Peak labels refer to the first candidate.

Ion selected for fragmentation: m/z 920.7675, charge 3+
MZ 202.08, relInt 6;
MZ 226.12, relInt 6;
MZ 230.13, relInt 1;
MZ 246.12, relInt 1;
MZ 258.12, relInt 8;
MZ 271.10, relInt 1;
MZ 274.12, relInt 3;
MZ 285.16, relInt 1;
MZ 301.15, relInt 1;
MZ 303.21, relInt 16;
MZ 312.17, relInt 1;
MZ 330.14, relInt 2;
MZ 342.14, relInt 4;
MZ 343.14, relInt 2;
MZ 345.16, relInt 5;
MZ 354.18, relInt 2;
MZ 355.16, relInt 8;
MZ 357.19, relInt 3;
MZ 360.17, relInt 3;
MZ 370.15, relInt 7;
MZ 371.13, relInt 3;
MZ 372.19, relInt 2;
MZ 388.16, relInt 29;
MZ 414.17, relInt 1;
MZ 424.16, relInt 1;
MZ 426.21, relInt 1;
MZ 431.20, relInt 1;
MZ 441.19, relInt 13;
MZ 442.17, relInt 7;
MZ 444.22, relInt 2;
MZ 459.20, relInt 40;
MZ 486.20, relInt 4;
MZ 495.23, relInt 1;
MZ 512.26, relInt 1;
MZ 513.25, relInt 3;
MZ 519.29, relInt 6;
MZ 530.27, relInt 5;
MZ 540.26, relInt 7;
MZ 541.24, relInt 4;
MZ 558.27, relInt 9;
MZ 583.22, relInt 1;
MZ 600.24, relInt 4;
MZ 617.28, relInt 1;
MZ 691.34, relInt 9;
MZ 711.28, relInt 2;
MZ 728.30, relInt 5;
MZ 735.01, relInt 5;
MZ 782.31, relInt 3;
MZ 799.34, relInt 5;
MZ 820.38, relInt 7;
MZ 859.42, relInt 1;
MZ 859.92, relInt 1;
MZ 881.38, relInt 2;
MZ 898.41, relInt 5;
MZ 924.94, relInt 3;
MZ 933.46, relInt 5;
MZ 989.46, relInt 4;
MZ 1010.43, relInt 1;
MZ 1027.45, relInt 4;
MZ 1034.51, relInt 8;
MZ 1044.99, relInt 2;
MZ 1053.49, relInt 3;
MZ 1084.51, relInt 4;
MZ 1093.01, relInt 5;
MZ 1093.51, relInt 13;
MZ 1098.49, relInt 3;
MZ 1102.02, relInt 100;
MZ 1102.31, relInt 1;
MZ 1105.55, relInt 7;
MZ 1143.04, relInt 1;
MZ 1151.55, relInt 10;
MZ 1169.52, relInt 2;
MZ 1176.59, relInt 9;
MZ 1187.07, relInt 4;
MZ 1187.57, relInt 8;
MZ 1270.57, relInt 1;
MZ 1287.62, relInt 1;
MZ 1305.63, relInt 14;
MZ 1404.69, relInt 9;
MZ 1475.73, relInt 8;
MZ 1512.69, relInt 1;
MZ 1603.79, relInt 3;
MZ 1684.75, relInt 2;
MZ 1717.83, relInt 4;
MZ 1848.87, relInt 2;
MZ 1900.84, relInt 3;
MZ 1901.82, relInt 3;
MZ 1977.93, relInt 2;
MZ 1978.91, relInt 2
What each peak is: y2 = 303.21, y4 = 519.29, y6 = 691.34, y7 = 820.38, y8 = 933.46, y9 = 1034.51, y10 = 1105.55, y11 = 1176.59, y12 = 1305.63, y13 = 1404.69, y14 = 1475.73, y15 = 1603.79, y16 = 1717.83, y16++ = 859.42, y17 = 1848.87, y17++ = 924.94, y18++ = 989.46, y19++ = 1053.49, y20++ = 1102.02, y21++ = 1151.55, y22++ = 1187.07, b2 = 202.08, b3 = 388.16, b4 = 459.20, b5 = 558.27, y12-H2O = 1287.62, y19-NH3++ = 1044.99, y20-H2O++ = 1093.01, y20-NH3++ = 1093.51, y21-NH3++ = 1143.04, b3-H2O = 370.15, b3-NH3 = 371.13, b4-H2O = 441.19, b4-NH3 = 442.17, b5-H2O = 540.26, b5-NH3 = 541.24, a3 = 360.17, a4 = 431.20, a5 = 530.27, PQ internal = 226.12, WA-CO internal = 230.13, SW-CO internal = 246.12, WA internal = 258.12, SW internal = 274.12, SWA internal = 345.16, PQE internal = 355.16, WAV internal = 357.19, SWAV internal = 444.22, PQEM internal = 486.20, PQEMN internal = 600.24, PQEMNQ internal = 728.30, y16++ 13C = 859.92, y22++ 13C = 1187.57
Match: NSWAVPQEMNQAVEAATLEGDTDKR - 0.99
PTMs: none; Formula: C115H182N34O43S; Calculated monoisotopic mass: 2759.2821 Da; Mass error: -0.5 ppm; Explained intensity: 85%; Bonds covered: 20 of 24; Taxon: Paracoccus denitrificans; Residues whose order the peaks leave open: N1-S2, G20-D21, T22-D23, K24-R25

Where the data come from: Biological source: Paracoccus denitrificans SD1. Digested with trypsin. The fragmentation method was HCD, and the measurements were made on Orbitrap Exploris 480.